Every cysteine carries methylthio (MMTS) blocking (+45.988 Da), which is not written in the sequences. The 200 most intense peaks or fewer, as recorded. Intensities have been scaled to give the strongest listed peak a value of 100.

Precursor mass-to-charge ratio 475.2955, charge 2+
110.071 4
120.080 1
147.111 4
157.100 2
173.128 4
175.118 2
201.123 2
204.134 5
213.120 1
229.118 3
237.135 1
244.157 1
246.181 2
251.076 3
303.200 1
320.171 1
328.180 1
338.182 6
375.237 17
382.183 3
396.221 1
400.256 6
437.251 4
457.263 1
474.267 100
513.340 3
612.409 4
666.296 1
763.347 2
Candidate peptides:
* SLHVIPVGK: 99%
PTMs: none | Theoretical neutral mass: 948.5757 Da | Error: +0.8 ppm | Share of listed intensity explained: 34% | Cleavages seen: 7 of 8 | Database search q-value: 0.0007 | Specificity: one end was not made by the enzyme
Labelled peaks:
* 110.07 = imm(H)
* 147.11 = y1
* 173.13 = a2
* 201.12 = b2
* 204.13 = y2
* 237.14 = int HV
* 303.20 = y3
* 320.17 = b3-H2O
* 338.18 = b3
* 375.24 = y7++
* 400.26 = y4
* 437.25 = b4
* 513.34 = y5
* 612.41 = y6

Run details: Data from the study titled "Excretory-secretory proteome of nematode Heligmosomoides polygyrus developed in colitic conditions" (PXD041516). The sample material stems from Heligmosomoides polygyrus bakeri. The study compares the excretory-secretory proteins of Heligmosomoides polygyrus bakeri fourth-stage larvae, males and females, that developed in mice with dextran sulphate sodium-induced colitis or in untreated control mice. Larvae were collected six days after infection, cultured by sex, and their secreted proteins identified by LC-MS/MS. Experimental condition: material: excretory-secretory products; time: L4 stage (6 days post infection). The digesting enzyme was trypsin. Instrument: LTQ Orbitrap Elite.